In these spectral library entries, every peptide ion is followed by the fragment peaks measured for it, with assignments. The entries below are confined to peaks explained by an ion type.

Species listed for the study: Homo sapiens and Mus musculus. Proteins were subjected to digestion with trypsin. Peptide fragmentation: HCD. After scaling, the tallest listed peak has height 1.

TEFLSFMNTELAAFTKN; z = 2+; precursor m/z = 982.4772
120.0810  0.456 (imm F)
201.1233  0.057 (LS internal)
203.1026  0.223 (a(2))
231.0974  1.000 (b(2))
261.1567  0.383 (y(2))
277.1180  0.062 (EF internal)
330.1811  0.118 (FLS-H2O internal)
348.1913  0.094 (FLS internal)
360.1559  0.074 (b(3)-H2O)
362.2032  0.429 (y(3))
378.1656  0.635 (b(3))
491.2545  0.089 (b(4))
509.2724  0.278 (y(4))
580.3090  0.235 (y(5))
651.3463  0.148 (y(6))
764.4316  0.079 (y(7))
Reliability: very high